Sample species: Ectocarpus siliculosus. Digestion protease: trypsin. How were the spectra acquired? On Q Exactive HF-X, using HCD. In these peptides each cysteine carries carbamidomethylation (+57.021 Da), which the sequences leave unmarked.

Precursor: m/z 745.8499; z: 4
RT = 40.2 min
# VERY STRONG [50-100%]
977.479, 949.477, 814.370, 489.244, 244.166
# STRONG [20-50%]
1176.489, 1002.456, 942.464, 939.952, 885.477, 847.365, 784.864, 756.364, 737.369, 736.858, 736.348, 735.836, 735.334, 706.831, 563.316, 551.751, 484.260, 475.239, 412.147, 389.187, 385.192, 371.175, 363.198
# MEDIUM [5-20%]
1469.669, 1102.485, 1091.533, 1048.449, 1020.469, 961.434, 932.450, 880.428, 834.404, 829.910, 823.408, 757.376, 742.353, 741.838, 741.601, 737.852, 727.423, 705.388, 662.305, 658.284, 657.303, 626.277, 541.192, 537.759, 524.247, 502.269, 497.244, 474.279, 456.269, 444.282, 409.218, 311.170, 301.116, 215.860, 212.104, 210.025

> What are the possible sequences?
  NREEEGVKCPNVVFCANPGGNKDYAR [99%]

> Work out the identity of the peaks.
ion	m/z
y9	977.479
y9++	489.244
b7	814.370
y17++	939.952
b9++	551.751
b8	942.464
b12++	706.831
y14++	784.864
y13++ M+1	735.836
b13++	756.364
y13++	735.334
b17++	1002.456
PNV internal	311.170
y3	409.218
y15++	834.404
y8	880.428
b11++	657.303
PN internal	212.104
b9	1102.485
b5	658.284
p-NH3++++	741.601
y4	524.247
b14++	829.910
y7	823.408
y10-NH3++	537.759
y10	1091.533
y13	1469.669

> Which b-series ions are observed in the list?
b5, b7, b8, b9, b11, b12, b13, b14 and b17.

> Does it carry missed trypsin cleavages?
Missed after R2, K8 and K22; count 3.

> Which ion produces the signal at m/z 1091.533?
That's y10 at m/z 1091.533, in other words the last 10 residues (NPGGNKDYAR), charge 1+.